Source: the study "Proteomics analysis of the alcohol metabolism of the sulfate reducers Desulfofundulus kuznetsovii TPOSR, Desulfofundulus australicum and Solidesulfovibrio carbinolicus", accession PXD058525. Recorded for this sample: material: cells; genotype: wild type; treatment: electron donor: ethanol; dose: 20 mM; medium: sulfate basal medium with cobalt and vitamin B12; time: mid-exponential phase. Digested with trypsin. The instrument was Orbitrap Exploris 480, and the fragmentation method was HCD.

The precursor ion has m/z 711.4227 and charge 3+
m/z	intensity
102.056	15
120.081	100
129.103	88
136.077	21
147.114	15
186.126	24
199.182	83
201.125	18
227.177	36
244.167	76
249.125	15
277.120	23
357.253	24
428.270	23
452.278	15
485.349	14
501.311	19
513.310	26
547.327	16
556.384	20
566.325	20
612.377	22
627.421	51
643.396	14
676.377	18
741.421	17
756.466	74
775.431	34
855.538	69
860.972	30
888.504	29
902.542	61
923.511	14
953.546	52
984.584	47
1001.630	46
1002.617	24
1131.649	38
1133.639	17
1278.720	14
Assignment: IIGKTFIEVFEVEAAKLPK, 99%
Modified residues: none; Molecular formula: C102H166N22O27; Precursor error: +8.0 ppm; Backbone bonds with an ion: 13 of 18; Protein match: GMP synthase [glutamine-hydrolyzing] (guaA, A0A4P6HKK7); Location: 302-320; Measured neutral mass: 2131.246 Da; Residues the ladder does not order: G3-K4, T5-E8
Fragment assignments:
102.056 imm. E
120.081 imm. F
129.103 y1-H2O
147.114 y1
186.126 internal GK
199.182 a2
227.177 b2
244.167 y2
249.125 internal TF
277.120 internal FE
357.253 y3
428.270 y8++
485.349 y4
501.311 b9++
556.384 y5
566.325 y10++
627.421 y6
643.396 b6-NH3
756.466 y7
855.538 y8
860.972 y15++
888.504 b16++
902.542 b8
953.546 y17++
984.584 y9
1131.649 y10